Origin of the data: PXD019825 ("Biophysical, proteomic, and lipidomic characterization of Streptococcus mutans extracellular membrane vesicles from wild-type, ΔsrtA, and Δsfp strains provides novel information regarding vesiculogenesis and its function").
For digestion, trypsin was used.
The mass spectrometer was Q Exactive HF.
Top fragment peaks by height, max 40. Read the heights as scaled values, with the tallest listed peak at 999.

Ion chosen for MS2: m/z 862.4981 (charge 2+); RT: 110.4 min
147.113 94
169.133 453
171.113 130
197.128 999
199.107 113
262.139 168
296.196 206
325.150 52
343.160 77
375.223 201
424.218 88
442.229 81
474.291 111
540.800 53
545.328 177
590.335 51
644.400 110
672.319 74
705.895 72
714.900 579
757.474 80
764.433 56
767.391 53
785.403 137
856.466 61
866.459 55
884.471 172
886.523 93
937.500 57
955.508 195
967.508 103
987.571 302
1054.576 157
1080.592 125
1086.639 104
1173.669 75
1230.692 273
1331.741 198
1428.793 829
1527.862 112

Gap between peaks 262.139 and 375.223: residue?
The gap equals 113.084 and corresponds to leucine or isoleucine (L/I), which has a residue mass of 113.084.

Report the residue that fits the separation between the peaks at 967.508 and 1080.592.
It works out to 113.084, which fits leucine or isoleucine (L/I) (residue mass 113.084).

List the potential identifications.
VPVPTGSVTELVAVLDK (very strong, 99%)

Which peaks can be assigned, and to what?
147.113: y1
169.133: a2
171.113: internal VA
197.128: b2
199.107: internal PT
262.139: y2
296.196: b3
343.160: internal PTGS
375.223: y3
442.229: internal PTGSV
474.291: y4
545.328: y5
644.400: y6
705.895: y14-H2O++
714.900: y14++
757.474: y7
764.433: y15++
886.523: y8
967.508: b10
987.571: y9
1080.592: b11
1086.639: y10
1173.669: y11
1230.692: y12
1331.741: y13
1428.793: y14
1527.862: y15

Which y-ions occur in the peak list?
y1, y2, y3, y4, y5, y6, y7, y8, y9, y10, y11, y12, y13, y14 and y15.